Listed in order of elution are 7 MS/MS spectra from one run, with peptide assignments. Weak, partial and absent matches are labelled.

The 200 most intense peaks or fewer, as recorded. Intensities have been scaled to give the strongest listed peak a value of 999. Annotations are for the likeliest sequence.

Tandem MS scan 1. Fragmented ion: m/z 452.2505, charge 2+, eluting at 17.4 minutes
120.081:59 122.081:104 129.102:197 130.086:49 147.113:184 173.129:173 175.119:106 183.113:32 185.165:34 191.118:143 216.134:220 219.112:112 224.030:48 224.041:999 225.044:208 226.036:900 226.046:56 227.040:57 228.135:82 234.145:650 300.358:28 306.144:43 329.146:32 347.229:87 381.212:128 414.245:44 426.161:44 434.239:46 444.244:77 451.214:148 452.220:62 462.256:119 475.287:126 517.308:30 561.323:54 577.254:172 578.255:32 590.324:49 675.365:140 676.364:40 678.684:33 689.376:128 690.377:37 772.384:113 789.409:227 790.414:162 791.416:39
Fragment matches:
- y1, 147.113
- y2, 234.145
- y3, 347.229
- y4, 462.256
- y5, 561.323
- y6, 675.365
- y7, 789.409
- b2, 228.135
- y1-H2O, 129.102
- y1-NH3, 130.086
- y2-H2O, 216.134
- y4-H2O, 444.244
- y7-NH3, 772.384
- int. NVD, 329.146
- y6 isotope, 676.364
- y7 isotope, 790.414
- y7 2nd isotope, 791.416
Peptide candidates:
1. INNVDLSK with an M+1 precursor (high)

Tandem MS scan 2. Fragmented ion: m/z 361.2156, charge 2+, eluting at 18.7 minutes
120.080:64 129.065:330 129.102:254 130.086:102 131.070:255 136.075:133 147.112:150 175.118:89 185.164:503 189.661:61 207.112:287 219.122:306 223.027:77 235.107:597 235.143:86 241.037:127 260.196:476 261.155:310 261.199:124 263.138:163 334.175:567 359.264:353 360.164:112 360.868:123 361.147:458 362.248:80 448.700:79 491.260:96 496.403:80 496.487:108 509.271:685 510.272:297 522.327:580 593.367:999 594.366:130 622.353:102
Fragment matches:
- y1, 147.112
- y2, 260.196
- y3, 359.264
- y4, 522.327
- y5, 593.367
- b2, 129.065
- y1-H2O, 129.102
- y1-NH3, 130.086
- int. AYV, 334.175
- imm. Y, 136.075
- y2 isotope, 261.199
- y5 isotope, 594.366
Peptide candidates:
1. GAAYVIK (high)
Precursor mass error: -0.5 ppm

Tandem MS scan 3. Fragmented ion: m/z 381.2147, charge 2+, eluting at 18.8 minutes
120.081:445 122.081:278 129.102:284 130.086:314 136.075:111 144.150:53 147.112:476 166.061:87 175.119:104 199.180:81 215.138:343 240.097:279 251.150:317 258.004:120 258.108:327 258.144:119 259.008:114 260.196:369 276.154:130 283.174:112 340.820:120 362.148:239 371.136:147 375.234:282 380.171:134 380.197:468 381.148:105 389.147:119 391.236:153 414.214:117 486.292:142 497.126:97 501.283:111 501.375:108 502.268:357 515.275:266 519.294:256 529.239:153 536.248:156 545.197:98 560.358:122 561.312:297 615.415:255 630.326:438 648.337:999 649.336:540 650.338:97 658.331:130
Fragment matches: nothing assigned
Peptide candidates: no reliable match

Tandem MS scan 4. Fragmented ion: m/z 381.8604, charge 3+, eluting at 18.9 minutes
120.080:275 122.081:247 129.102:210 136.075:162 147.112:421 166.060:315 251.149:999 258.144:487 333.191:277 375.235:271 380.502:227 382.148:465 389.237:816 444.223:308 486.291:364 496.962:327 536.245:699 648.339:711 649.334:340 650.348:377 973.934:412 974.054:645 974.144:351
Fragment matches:
- y1, 147.112
- y3, 389.237
- y4, 486.291
- b2, 251.149
- y1-H2O, 129.102
- y2-H2O, 258.144
- imm. Y, 136.075
Peptide candidates:
1. IHYDEPLEK (high)
Precursor mass error: -1.2 ppm

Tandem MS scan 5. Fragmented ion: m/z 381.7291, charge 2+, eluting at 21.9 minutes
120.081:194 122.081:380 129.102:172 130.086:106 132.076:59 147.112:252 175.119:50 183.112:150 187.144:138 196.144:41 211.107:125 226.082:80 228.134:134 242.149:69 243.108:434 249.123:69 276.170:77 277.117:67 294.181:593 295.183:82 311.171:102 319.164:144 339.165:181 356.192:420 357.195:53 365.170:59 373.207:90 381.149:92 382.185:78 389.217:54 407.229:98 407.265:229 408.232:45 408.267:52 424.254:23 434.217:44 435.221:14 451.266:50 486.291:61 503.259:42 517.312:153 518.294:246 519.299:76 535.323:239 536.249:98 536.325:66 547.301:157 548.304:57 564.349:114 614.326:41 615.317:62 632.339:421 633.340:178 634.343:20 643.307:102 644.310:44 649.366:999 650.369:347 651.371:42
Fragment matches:
- y1, 147.112
- y3, 407.265
- y5, 535.323
- b2, 228.134
- b4, 356.192
- b5, 503.259
- y1-H2O, 129.102
- y1-NH3, 130.086
- y5-NH3, 518.294
- b2-NH3, 211.107
- b4-NH3, 339.165
- int. AGFI, 389.217
- imm. F, 120.081
- b4 isotope, 357.195
- y3 isotope, 408.267
- y5-NH3 isotope, 519.299
- y5 isotope, 536.325
Peptide candidates:
1. QVAGFIK (very low)

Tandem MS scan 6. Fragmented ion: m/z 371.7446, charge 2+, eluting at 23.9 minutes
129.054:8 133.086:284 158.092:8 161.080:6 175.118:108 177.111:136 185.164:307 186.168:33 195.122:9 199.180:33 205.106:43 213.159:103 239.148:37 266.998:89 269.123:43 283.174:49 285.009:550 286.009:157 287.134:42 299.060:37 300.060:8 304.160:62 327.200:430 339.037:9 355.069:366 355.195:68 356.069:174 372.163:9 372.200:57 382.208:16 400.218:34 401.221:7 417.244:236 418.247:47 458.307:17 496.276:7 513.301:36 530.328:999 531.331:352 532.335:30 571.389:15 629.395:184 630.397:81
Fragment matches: nothing assigned
Peptide candidates: not identified

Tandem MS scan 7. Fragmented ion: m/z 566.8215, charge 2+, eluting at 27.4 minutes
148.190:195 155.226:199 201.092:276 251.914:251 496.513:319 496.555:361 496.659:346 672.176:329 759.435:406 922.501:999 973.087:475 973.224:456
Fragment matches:
- y6, 759.435
- y7, 922.501
Peptide candidates:
1. IPYLTLQER (moderate)

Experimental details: Sample source (organism): Spironucleus salmonicida. Experimental condition: extract: native anti-HA co-immunoprecipitation eluate. Proteolysis was carried out with trypsin. Mass spectrometer used: Orbitrap Fusion Lumos.